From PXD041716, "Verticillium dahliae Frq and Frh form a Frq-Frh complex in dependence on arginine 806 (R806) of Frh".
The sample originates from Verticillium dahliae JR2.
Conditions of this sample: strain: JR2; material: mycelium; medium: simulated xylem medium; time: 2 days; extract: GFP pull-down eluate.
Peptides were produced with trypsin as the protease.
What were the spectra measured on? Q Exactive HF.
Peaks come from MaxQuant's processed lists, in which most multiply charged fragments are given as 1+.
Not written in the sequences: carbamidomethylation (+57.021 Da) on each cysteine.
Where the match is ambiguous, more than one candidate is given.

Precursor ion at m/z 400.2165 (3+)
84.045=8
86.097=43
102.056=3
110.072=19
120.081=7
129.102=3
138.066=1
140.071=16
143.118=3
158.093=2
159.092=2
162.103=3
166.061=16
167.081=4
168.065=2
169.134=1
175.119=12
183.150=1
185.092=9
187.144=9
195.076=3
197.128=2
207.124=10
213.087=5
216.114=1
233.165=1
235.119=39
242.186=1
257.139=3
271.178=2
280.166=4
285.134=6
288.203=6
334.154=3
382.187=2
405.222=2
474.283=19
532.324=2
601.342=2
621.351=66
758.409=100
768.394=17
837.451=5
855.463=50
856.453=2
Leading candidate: ETLPHFWLR [0.99]
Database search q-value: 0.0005; Source protein: trimethyllysine dioxygenase (BJF96_g5936, A0A444RNM5); Residues whose order the peaks leave open: E1-L3
Fragment annotation: y5 at 758.409, y4 at 621.351, y6 at 855.463, Imm-L/I at 86.097, int. PH at 235.119, y3 at 474.283, Imm-H at 110.072, y1 at 175.119, int. PH-CO at 207.124, Imm-E-H2O at 84.045, Imm-F at 120.081, int. HF at 285.134, y2 at 288.203, b2-H2O at 213.087, int. HF-CO at 257.139, a1 at 102.056, int. FW at 334.154, Imm-W at 159.092, y2-NH3 at 271.178, y1-NH3 at 158.093, int. PHF at 382.187